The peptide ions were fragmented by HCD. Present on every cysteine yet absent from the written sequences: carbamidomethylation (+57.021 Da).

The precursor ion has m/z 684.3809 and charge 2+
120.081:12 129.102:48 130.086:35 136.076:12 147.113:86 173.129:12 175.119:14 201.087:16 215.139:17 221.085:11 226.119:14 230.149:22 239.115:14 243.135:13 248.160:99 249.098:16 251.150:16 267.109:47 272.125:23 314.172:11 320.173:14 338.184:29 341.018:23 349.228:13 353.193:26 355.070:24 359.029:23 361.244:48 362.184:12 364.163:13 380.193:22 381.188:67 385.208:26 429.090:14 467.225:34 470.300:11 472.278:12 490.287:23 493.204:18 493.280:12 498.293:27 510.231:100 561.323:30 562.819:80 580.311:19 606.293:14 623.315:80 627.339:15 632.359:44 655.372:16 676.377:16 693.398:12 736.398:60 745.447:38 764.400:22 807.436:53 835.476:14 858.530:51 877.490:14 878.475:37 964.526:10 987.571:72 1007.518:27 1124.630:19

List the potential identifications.
(+43.01)-SLHELLAAELTK
How sure: firm, 99%
Other possibilities: none

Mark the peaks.
129.102 y1-H2O
130.086 y1-NH3
147.113 y1
201.087 int(AE)
215.139 int(LT)
226.119 b2-H2O
230.149 y2-H2O
239.115 int(HE-CO)
243.135 int(EL)
248.160 y2
249.098 int(HE-H2O)
251.150 int(LH)
267.109 int(HE)
272.125 int(AAE)
314.172 int(AEL)
353.193 a3
361.244 y3
362.184 int(LHE-H2O)
380.193 int(LHE)
381.188 b3
385.208 int(LAAE)
472.278 y4-H2O
490.287 y4
493.280 int(LHEL)
510.231 b4
561.323 y5
562.819 y10++
623.315 b5
632.359 y6
736.398 b6
745.447 y7
807.436 b7
858.530 y8
878.475 b8
987.571 y9
1007.518 b9
1124.630 y10